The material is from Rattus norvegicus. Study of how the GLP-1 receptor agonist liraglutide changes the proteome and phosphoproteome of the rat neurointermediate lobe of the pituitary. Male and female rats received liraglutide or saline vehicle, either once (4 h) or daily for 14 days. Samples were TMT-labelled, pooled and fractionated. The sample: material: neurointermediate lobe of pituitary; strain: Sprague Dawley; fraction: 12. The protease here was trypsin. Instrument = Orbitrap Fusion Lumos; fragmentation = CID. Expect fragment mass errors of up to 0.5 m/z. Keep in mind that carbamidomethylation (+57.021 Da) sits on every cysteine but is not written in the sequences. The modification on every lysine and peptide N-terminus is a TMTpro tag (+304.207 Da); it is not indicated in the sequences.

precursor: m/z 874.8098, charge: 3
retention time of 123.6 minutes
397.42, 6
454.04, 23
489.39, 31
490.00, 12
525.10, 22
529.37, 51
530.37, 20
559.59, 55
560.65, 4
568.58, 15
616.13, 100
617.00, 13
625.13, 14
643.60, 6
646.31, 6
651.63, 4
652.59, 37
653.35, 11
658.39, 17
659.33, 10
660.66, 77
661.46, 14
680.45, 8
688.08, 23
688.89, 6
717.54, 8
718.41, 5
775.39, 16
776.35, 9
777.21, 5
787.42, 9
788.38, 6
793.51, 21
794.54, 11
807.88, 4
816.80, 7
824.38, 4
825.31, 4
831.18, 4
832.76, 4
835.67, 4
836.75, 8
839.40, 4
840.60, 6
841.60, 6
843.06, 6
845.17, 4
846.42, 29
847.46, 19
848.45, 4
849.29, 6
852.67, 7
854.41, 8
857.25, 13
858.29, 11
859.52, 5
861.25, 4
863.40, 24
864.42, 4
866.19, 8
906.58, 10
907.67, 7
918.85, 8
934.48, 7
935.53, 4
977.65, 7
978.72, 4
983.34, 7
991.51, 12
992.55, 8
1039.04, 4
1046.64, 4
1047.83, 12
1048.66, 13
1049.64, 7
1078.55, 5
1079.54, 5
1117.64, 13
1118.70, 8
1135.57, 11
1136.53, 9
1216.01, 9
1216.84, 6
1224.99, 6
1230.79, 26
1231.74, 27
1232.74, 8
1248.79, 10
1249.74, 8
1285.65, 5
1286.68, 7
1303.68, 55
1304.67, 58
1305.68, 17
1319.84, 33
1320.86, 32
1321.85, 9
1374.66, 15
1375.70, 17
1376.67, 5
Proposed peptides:
- EVFLLAASIAPAGSGFEEPGTVR | 99%
Chemical formula: C113[13C]7H189N27[15N]2O36; Precursor mass error: +1.9 ppm; Matched intensity: 47%; Backbone bonds with an ion: 14 of 22; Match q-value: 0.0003; Protein: ADP-ribosylation factor like GTPase 10 (Arl10, A0A8I6AS90); Taxon: Rattus norvegicus; Observed mass: 2621.408 Da; Stretches of unproven order: E1-F3, S8-I9, P11-A12, P19-R23
Peak assignments:
b6(2+)	489.39
y5	529.37
y5 13C	530.37
y11(2+) or b8(2+)	568.58
y13(2+)	652.59
y6	658.39
b10(2+)	660.66
b3	680.45
y14(2+)	688.08
y7	787.42
b4	793.51
b4 13C	794.54
b15(2+)	845.17
b5	906.58
b5 13C	907.67
b16(2+)	918.85
y8	934.48
y8 13C	935.53
b6	977.65
b6 13C	978.72
y9	991.51
y9 13C	992.55
b18(2+)	1047.83
b7	1048.66
b7 13C	1049.64
y10	1078.55
b8-H2O or y11-H2O	1117.64
y11	1135.57
y11 13C	1136.53
b9-H2O	1230.79
b9	1248.79
b9 13C	1249.74
y13-H2O	1285.65
y13-NH3	1286.68
y13	1303.68
b10	1319.84
b10 13C	1320.86
y14	1374.66